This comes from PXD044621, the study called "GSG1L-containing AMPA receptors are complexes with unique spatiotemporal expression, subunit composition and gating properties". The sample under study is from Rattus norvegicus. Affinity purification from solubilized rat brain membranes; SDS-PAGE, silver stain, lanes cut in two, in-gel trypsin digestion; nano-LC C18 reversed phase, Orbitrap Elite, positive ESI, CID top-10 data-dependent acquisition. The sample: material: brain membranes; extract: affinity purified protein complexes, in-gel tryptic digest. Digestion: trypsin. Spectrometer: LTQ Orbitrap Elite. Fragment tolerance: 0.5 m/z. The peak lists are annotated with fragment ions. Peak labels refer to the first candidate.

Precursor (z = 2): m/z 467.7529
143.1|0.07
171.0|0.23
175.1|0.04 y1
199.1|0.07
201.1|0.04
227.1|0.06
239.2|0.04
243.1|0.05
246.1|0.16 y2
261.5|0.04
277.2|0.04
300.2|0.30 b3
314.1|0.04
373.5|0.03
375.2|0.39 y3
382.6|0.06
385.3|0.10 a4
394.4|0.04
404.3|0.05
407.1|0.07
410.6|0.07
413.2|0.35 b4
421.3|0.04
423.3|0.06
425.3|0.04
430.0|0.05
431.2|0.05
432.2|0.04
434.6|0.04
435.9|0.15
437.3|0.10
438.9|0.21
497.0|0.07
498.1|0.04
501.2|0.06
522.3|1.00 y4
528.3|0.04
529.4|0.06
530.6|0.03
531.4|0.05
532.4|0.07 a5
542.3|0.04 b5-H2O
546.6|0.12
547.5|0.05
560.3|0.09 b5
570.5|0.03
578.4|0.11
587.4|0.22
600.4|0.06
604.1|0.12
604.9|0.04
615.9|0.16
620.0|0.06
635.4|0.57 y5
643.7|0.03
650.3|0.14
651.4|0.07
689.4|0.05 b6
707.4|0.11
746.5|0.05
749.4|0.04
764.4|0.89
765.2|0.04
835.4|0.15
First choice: ALDLFEAR
Match probability: 99%
Modified residues: none
Mass error: -0.8 ppm
Matched intensity: 41%
Backbone bonds with an ion: 5 of 7
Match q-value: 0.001
Residues the ladder does not order: A1-D3